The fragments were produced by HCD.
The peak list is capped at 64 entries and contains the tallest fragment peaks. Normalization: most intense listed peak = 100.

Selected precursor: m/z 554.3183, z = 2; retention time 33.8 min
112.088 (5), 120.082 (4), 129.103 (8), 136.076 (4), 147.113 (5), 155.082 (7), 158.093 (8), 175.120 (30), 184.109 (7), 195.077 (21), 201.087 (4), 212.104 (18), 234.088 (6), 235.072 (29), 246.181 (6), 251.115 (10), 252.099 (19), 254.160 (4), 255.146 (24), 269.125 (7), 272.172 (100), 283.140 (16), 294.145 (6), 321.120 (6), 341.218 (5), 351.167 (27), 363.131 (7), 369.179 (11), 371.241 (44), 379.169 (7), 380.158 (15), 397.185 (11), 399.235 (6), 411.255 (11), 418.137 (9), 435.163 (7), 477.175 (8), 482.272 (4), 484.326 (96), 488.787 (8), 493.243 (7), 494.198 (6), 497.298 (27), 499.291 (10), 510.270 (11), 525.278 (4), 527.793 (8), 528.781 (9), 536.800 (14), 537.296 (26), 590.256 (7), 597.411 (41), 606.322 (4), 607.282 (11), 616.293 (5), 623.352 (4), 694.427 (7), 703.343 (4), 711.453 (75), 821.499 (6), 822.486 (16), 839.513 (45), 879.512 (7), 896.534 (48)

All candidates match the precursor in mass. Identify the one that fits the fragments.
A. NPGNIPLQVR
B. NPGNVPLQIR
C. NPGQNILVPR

NPGQNILVPR, choice C.

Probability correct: 99%
Fragment annotation: y1+ 175.120, y2+ 272.172, y3+ 371.241, y4+ 484.326, y5+ 597.411, y6+ 711.453, y7+ 839.513, y8+ 896.534, y9++ 497.298, b2+ 212.104, b3+ 269.125, b4+ 397.185, y1-NH3+ 158.093, y2-H2O+ 254.160, y2-NH3+ 255.146, y6-NH3+ 694.427, y7-NH3+ 822.486, y8-NH3+ 879.512, y9-NH3++ 488.787, b2-NH3+ 195.077, b3-H2O+ 251.115, b3-NH3+ 252.099, b4-NH3+ 380.158, b5-NH3+ 494.198, b6-NH3+ 607.282, a2+ 184.109, internal-PG 155.082, internal-PGQ 283.140, internal-NIL 341.218, internal-PGQNI 510.270, internal-PGQNIL 623.352, imm R-NH3 112.088